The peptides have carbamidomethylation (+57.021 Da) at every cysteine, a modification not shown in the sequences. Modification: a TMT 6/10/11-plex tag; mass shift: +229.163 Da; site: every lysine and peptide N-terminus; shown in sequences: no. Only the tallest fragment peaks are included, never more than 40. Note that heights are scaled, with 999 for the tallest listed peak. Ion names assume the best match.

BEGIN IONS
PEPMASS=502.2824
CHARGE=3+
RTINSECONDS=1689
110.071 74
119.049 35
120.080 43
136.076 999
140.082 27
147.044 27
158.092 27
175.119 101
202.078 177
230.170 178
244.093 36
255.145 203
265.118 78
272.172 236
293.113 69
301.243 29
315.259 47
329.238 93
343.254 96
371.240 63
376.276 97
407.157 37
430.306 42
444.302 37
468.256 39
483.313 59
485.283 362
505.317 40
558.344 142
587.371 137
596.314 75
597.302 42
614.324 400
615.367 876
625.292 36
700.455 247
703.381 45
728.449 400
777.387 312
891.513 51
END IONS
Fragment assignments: 175.119 [y1 +R]; 272.172 [y2 +P]; 371.240 [y3 +V]; 485.283 [y4 +N]; 614.324 [y5 +E]; 777.387 [y6 +Y]; 343.254 [b1 +I]; 444.302 [b2 +T]; 558.344 [b4 +GG]; 615.367 [b5 +G]; 728.449 [b6 +L]; 891.513 [b7 +Y]; 158.092 [y1-NH3]; 255.145 [y2-NH3]; 468.256 [y4-NH3]; 596.314 [y5-H2O]; 597.302 [y5-NH3]; 483.313 [b3-H2O]; 315.259 [a1]; 587.371 [a5]; 700.455 [a6]; 244.093 [EN internal]; 265.118 [YE-CO internal]; 293.113 [YE internal]; 407.157 [YEN internal]; 136.076 [immonium Y]; 230.170 [cleaved tag]
Candidates:
#1 ITGGGLYENVPR 99%
Mods: only the fixed ones
Chemical formula: C64[13C]4H110N17[15N]O20
Calculated mass: 1503.8248 Da
Share of listed intensity explained: 87%
Cleavages seen: 10 of 11
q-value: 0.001
Cleavage: one end was not made by the enzyme

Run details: The sample is from Chryseobacterium sp. P567. The sample: strain: WX1; material: cells; time: 24 h; medium: doxycycline degradation medium. The sample was digested using trypsin. The instrument was Orbitrap Exploris 480, and the fragmentation method was HCD.